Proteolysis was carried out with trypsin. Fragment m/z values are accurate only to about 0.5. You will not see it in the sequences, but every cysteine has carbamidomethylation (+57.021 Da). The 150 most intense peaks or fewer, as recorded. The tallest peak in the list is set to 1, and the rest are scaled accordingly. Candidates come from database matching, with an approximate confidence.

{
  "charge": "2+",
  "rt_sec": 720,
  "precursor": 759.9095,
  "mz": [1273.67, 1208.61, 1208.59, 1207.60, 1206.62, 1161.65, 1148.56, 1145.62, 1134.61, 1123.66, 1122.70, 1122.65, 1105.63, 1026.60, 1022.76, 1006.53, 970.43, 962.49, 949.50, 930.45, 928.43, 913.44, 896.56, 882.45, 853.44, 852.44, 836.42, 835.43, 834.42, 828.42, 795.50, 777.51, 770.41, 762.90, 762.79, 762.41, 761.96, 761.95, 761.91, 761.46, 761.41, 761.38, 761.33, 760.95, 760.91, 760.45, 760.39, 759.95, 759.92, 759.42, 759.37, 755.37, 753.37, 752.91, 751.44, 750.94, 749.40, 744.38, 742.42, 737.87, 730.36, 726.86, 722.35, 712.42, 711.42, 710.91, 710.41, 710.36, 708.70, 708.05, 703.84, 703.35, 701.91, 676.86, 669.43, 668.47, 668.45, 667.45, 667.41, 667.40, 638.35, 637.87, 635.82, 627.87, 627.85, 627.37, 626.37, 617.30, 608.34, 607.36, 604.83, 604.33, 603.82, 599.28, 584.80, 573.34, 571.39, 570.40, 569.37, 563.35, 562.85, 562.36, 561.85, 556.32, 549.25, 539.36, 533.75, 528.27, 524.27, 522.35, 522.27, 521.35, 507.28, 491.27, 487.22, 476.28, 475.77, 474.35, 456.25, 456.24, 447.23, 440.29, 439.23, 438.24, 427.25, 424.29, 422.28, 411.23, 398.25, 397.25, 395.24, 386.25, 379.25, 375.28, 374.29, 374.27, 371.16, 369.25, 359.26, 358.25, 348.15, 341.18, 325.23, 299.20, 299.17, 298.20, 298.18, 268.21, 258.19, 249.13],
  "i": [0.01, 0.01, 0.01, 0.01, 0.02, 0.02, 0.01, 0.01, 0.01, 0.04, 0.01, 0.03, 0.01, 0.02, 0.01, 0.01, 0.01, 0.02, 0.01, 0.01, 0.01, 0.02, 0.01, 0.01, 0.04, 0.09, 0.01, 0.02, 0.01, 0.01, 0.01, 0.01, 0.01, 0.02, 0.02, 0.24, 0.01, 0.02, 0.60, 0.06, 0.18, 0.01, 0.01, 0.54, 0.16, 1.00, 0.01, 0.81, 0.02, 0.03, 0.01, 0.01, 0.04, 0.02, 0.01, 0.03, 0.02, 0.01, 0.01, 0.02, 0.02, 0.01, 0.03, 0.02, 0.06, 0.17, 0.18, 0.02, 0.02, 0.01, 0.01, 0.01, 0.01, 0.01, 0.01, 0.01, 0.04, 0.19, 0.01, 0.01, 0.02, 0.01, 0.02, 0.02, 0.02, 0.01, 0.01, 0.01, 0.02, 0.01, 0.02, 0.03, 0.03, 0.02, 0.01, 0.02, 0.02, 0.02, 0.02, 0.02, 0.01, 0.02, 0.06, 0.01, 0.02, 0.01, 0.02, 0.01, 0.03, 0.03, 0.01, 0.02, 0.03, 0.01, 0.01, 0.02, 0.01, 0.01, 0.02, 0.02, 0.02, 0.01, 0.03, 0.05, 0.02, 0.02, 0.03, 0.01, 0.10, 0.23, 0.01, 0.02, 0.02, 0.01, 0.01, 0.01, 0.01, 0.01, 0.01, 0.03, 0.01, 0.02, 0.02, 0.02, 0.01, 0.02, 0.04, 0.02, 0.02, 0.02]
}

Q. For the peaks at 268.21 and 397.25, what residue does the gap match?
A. Spacing 129.04 -> glutamate (E), residue mass 129.04.

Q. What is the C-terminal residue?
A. K, that is, lysine.

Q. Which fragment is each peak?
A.
m/z 268.21: b3
m/z 369.25: a4
m/z 374.27: y3
m/z 379.25: b4-H2O
m/z 397.25: b4
m/z 456.24: y4-NH3
m/z 476.28: b5-H2O
m/z 561.85: y10^2
m/z 570.40: y5
m/z 667.45: y6
m/z 668.45: y6+i
m/z 710.41: y13^2
m/z 750.94: precursor-H2O^2
m/z 795.50: y7
m/z 834.42: b8-H2O
m/z 835.43: b8-NH3
m/z 836.42: b8-NH3+i
m/z 852.44: b8
m/z 853.44: b8+i
m/z 896.56: y8
m/z 949.50: b9
m/z 1122.65: y10
m/z 1145.62: b11
m/z 1273.67: b12

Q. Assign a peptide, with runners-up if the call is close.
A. VPAEPETQPPVQVK (high, 99%)

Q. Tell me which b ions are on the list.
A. b3, b4, b8, b9, b11 and b12.

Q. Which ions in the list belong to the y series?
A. y3, y5, y6, y7, y8, y10 and y13.

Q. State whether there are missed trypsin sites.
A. No site was missed.